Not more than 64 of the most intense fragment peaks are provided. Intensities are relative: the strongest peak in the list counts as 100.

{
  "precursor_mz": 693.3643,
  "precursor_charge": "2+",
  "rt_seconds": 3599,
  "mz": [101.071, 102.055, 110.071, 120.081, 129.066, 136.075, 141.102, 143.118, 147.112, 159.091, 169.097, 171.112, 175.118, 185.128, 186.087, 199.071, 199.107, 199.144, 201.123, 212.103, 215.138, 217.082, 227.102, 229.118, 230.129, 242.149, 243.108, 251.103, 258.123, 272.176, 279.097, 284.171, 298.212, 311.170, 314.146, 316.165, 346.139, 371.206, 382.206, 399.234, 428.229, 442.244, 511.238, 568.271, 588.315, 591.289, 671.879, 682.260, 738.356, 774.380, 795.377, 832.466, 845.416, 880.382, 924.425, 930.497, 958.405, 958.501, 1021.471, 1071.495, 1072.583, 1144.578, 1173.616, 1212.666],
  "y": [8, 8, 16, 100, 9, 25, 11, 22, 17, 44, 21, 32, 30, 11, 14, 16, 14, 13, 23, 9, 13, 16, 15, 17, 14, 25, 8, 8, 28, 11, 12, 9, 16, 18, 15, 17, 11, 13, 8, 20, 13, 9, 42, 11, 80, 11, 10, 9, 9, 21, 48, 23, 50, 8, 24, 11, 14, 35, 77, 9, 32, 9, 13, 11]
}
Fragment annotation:
y1 +K: 147.112
y5: 588.315
y7 +AD: 774.380
y8 +A: 845.416
y9 +L: 958.501
y10 +W: 1144.578
b2 +AV: 171.112
b3 +A: 242.149
b4 +W: 428.229
a2: 143.118
internal PNV: 311.170
internal AWL: 371.206
internal AWLA: 442.244
immonium W: 159.091
Ranking:
#1 AVAWLAADPNVMK	0.99
Modified residues: none
Bond coverage: 7 of 12
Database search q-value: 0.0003
Measured neutral mass: 1384.714 Da
Likely interfering peptide: ESFPEGFTWER, 2+, precursor 692.81. Ions: y1 175.118, b2 217.082, y4 591.289, y5 738.356, y6 795.377, y8 1021.471

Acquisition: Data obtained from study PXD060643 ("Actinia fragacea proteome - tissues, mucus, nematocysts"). Sample: Actinia fragacea. Sample details: material: nematocysts; extract: SDT buffer protein extract, trypsin digest. Protein digestion was performed with trypsin. Note that the instrument was Q Exactive HF.